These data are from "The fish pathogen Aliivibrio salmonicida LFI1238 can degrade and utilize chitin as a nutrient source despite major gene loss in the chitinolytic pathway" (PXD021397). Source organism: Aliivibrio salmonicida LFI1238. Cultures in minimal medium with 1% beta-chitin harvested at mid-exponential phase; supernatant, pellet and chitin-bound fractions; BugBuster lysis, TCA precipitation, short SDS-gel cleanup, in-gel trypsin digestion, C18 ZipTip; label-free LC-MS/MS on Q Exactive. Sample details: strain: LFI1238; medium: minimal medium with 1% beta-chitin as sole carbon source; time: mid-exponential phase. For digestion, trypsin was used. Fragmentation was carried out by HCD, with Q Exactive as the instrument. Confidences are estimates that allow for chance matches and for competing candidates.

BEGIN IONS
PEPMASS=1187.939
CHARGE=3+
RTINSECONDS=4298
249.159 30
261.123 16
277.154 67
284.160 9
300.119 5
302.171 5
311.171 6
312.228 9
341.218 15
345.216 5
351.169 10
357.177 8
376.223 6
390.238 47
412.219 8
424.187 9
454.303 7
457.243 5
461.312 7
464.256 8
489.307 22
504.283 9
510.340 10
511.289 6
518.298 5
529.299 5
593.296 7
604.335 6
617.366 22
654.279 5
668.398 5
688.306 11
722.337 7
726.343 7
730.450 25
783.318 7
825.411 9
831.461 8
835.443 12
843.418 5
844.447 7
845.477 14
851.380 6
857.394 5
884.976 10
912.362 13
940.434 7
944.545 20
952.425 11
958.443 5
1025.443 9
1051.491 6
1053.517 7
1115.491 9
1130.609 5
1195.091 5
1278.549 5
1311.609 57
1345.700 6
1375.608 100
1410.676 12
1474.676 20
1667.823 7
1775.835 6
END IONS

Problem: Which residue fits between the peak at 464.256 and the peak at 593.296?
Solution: gap=129.040; residue=glutamate (E); residue mass=129.043

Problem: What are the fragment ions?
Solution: {"351.169": "y3", "464.256": "y4", "593.296": "y5", "722.337": "y6", "851.380": "y7", "952.425": "y8", "1115.491": "y9", "1278.549": "y10", "1375.608": "y11", "688.306": "y11^2", "1474.676": "y12", "1775.835": "y15", "277.154": "b2", "390.238": "b3", "489.307": "b4", "617.366": "b5", "730.450": "b6", "845.477": "b7", "944.545": "b8", "1130.609": "b10", "1345.700": "b12", "529.299": "y5-CH4SO", "1051.491": "y9-CH4SO", "1311.609": "y11-CH4SO", "1410.676": "y12-CH4SO", "249.159": "a2", "461.312": "a4", "261.123": "int(PY)", "284.160": "int(TVT-H2O)", "302.171": "int(TVT)", "341.218": "int(IVQ)", "357.177": "int(QID)", "376.223": "int(YIV)", "424.187": "int(PYY)", "454.303": "int(IVQI)", "457.243": "int(QSLQ)", "504.283": "int(YIVQ)", "654.279": "int(PYYTE)", "783.318": "int(PYYTEE)"}

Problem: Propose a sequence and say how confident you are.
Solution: LYIVQIDVGEQSLQTVTSLVPYYTEEELM(+15.99)GK (99%)

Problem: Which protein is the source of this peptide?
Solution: tRNA-binding protein (VSAL_II1003, B6ESR2), residues 31 to 61.

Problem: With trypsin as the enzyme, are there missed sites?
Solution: Missed sites: 0.